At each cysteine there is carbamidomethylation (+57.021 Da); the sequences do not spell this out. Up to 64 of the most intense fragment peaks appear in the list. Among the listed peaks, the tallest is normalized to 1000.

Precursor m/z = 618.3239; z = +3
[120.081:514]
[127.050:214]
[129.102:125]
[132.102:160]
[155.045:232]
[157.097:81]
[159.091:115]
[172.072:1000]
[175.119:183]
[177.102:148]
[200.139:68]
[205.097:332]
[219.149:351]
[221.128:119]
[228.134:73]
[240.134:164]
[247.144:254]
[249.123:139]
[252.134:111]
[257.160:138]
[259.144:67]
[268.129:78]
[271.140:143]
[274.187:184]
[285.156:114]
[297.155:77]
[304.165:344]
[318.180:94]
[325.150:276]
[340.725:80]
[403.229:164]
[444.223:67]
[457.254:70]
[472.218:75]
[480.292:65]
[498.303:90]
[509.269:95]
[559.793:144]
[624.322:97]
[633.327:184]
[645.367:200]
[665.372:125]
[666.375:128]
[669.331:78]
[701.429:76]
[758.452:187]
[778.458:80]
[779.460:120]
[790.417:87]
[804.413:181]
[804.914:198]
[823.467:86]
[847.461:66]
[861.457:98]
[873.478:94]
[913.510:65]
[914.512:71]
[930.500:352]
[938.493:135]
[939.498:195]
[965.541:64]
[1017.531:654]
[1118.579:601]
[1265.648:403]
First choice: GNIGFVFTSGDLK[GG]EVR
How sure: secure, 99%
Elemental formula: C82H129N23O26
Mass error: +1.1 ppm
Matched intensity: 69%
Bonds covered: 12 of 15
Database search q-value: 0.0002
From protein: 60S acidic ribosomal protein P0 (A0A0F7SKR3)
Species: Phaffia rhodozyma
Residues the ladder does not order: G1-N2, G4-V6
Matched peaks:
immonium F: 120.081
b2-NH3: 155.045
b2: 172.072
y1: 175.119
int GF-CO: 177.102
int NI-CO: 200.139
int GF: 205.097
int FV-CO: 219.149
int FT-CO: 221.128
int NI: 228.134
int FV: 247.144
int FT: 249.123
a3: 257.160
b3-NH3: 268.129
y2: 274.187
b3: 285.156
int GFV: 304.165
int IGF: 318.180
b4-NH3: 325.150
y3: 403.229
b5-NH3: 472.218
y8++: 509.269
y9++: 559.793
y10-H2O++: 624.322
y10++: 633.327
y4: 645.367
y5: 758.452
y6: 873.478
y7: 930.500
y8: 1017.531
y9: 1118.579
y10: 1265.648

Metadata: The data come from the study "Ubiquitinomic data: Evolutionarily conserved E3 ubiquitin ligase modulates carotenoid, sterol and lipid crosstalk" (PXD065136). The sample is from Phaffia rhodozyma. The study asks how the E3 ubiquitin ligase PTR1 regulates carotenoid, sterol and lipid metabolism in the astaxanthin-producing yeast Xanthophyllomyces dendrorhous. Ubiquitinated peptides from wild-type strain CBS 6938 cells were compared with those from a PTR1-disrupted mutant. Proteins were digested with trypsin. Recorded with HCD fragmentation (instrument: Q Exactive HF-X).